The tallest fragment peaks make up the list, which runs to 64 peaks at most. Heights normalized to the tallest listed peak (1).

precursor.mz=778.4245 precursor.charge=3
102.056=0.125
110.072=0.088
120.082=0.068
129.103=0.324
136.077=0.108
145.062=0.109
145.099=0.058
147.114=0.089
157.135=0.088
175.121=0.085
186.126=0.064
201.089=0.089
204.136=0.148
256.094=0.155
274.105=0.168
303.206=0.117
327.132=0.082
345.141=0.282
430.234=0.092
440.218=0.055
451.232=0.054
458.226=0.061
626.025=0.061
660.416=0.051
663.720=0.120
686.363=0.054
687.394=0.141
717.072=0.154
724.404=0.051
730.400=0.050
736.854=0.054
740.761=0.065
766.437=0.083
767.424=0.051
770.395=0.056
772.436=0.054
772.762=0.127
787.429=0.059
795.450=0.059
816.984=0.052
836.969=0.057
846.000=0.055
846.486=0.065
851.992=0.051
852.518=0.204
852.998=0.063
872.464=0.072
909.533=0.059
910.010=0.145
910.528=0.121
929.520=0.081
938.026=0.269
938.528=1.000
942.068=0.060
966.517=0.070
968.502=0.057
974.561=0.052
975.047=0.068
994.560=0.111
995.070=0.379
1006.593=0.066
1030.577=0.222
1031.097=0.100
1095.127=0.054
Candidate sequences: unassigned
Measured neutral mass: 2332.252 Da

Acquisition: Sampled organism(s): Acididesulfobacillus acetoxydans. Recorded for this sample: strain: DSM 29876; material: cells; medium: anoxic basal medium with glycerol and yeast extract; time: mid-exponential phase; treatment: sulfate as electron acceptor (20 mM sulfate). Digestion protease: trypsin. MS instrument: Orbitrap Exploris 480 | fragmentation: HCD.